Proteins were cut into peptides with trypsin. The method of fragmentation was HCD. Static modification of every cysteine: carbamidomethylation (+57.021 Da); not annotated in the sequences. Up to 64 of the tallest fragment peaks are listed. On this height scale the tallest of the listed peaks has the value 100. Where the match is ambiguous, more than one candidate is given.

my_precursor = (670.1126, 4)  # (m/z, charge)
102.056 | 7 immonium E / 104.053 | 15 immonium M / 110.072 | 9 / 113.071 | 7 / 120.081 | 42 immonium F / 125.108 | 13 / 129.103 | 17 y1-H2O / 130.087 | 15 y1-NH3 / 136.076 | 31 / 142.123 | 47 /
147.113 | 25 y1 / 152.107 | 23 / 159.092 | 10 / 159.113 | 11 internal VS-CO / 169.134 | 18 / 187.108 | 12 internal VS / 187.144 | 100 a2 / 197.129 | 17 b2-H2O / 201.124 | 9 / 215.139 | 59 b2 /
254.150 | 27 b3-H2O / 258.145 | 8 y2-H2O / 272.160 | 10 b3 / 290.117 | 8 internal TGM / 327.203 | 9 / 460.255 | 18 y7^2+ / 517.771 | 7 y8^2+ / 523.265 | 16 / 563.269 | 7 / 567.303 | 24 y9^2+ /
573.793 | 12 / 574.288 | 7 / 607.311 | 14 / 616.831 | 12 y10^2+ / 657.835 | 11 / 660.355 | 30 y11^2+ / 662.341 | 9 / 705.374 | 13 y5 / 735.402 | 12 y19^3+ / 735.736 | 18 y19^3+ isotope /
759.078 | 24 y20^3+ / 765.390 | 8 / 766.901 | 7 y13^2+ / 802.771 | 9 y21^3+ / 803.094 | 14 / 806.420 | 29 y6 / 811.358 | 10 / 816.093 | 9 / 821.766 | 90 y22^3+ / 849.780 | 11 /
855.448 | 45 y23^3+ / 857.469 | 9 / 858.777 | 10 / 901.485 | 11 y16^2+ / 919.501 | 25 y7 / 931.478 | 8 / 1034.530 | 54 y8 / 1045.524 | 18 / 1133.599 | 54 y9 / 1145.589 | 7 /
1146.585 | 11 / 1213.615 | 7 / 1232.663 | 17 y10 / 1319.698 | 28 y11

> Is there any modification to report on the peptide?
None.

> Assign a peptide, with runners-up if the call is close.
LTGMAFRVPTANVSVVDLTCRLEK
Reliability: 0.99

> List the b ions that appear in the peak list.
b2 and b3.

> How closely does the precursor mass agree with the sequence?
The calculated m/z comes out at 670.1096, for an error of +4.5 ppm.

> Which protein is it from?
Glyceraldehyde-3-phosphate dehydrogenase (GAPDH, P04406), residues 228 to 251.

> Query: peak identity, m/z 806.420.
It is y6 at m/z 806.420: the last 6 residues (TCRLEK), charge 1+.